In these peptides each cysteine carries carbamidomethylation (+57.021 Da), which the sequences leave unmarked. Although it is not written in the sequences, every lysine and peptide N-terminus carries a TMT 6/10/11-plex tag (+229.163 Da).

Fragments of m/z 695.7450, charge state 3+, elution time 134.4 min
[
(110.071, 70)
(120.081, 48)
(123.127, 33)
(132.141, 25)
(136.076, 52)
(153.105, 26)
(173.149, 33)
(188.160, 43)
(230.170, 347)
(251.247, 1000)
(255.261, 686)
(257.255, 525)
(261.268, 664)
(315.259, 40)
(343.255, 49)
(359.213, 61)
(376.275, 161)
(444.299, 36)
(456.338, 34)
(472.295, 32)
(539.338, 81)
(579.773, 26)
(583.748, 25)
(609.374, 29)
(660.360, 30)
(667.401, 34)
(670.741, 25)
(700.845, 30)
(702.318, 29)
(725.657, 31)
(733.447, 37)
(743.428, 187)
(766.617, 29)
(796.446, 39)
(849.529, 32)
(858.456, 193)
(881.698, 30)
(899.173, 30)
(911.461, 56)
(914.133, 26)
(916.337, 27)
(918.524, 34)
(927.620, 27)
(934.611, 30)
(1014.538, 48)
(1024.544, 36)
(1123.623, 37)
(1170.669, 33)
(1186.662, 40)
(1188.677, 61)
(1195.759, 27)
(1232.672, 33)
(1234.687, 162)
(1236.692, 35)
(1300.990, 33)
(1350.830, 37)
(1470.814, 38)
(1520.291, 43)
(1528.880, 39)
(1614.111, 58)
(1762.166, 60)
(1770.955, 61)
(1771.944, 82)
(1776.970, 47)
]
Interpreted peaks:
376.275 → y1
539.338 → y2
667.401 → y3
796.446 → y4
911.461 → y5
1024.544 → y6
1123.623 → y7
1236.692 → y8
849.529 → b3
1528.880 → b9-18
120.081 → Imm-F
136.076 → Imm-Y
230.170 → intact tag
Candidates:
- KDFIVIDEQYK (confidence 90%)
Theoretical neutral mass: 2084.2126 Da; Cleavages seen: 8 of 10; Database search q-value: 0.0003; Precursor neutral mass: 2084.213 Da; Stretches of unproven order: K1-F3

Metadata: The sample originates from Mytilus galloprovincialis. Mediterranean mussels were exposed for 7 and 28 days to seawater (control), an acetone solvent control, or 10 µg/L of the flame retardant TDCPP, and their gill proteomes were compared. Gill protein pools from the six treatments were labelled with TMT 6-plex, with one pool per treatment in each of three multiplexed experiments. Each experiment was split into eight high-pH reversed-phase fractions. Conditions of this sample: run type: fraction series; material: gills; mixed conditions: control, solvent control (acetone) and TDCPP 10 µg/L at 7 and 28 days; extract: high pH reversed-phase peptide fraction; fraction: fraction 5. Protease used: trypsin. Source instrument: LTQ Orbitrap Elite.